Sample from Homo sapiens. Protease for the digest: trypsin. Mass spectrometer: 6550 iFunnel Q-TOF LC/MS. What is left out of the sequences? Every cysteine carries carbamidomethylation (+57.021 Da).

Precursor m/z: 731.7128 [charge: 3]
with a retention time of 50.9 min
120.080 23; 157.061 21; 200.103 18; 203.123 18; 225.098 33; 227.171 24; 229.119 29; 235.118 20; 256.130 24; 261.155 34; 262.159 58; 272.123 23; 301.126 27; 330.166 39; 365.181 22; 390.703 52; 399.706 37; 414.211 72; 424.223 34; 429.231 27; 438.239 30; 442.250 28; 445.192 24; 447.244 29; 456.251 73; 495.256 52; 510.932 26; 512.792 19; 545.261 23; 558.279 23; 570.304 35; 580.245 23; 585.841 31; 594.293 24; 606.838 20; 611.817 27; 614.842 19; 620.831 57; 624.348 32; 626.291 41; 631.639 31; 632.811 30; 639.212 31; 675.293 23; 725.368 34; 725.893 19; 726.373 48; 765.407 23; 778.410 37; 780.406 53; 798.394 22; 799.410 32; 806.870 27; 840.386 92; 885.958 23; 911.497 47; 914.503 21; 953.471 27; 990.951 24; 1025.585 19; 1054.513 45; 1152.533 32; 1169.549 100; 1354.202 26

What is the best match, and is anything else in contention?
HYLPLSSILDTLDVMAYNK
Match probability: 99%
Could also be: none found

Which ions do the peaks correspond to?
internal-LD 229.119 | y2 261.155 | b2 301.126 | internal-LDT 330.166 | b7-H2O^2+ 390.703 | b7^2+ 399.706 | b3 414.211 | y3 424.223 | internal-SILD 429.231 | internal-DTLD 445.192 | b8-H2O^2+ 447.244 | b8^2+ 456.251 | y4 495.256 | b9^2+ 512.792 | b10^2+ 570.304 | b11-H2O^2+ 611.817 | b11^2+ 620.831 | b5 624.348 | y5 626.291 | y11-H2O^2+ 632.811 | y6 725.368 | b13-H2O^2+ 725.893 | b7-H2O 780.406 | y7 840.386 | b8 911.497 | y8 953.471 | y9 1054.513 | y10-NH3 1152.533 | y10 1169.549

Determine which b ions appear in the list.
b2, b3, b5, b7, b8, b9, b10 and b11.

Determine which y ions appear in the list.
y2, y3, y4, y5, y6, y7, y8, y9 and y10.